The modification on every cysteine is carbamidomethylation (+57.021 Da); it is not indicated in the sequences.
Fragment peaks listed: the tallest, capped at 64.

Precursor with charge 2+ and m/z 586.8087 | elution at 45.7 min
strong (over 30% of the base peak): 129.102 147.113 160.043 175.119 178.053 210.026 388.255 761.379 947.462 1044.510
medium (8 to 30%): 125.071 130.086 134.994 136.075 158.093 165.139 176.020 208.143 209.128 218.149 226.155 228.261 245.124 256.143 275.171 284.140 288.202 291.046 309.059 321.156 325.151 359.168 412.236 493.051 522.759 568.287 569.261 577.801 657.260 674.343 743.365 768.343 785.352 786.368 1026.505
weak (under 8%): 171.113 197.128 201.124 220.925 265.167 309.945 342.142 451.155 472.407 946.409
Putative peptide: KPWSNGDIGAK
Estimated confidence: near certain, 99%
Mods: none
Molecular formula: C52H81N15O16
Theoretical neutral mass: 1171.5986 Da
Share of listed intensity explained: 55%
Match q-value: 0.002
Peptide ends: one end was not made by the enzyme
Order not fixed by the main ion series: N5-D7
Fragment ions:
* 147.113 = y1
* 218.149 = y2
* 275.171 = y3
* 388.255 = y4
* 674.343 = y7
* 761.379 = y8
* 947.462 = y9
* 1044.510 = y10
* 522.759 = y10^2
* 226.155 = b2
* 412.236 = b3
* 785.352 = b7
* 1026.505 = b10
* 129.102 = y1-18
* 130.086 = y1-17
* 201.124 = y2-17
* 743.365 = y8-18
* 208.143 = b2-18
* 209.128 = b2-17
* 577.801 = precursor-18^2
* 171.113 = internal IG
* 256.143 = internal PW-28
* 284.140 = internal PW
* 657.260 = internal PWSNGD

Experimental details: The biological source of the sample is Temnothorax nylanderi. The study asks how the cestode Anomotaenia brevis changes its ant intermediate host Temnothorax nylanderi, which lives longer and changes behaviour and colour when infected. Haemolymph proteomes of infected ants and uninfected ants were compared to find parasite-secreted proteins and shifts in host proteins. The proteins underwent trypsin digestion. Instrument and fragmentation method: Q Exactive HF, HCD.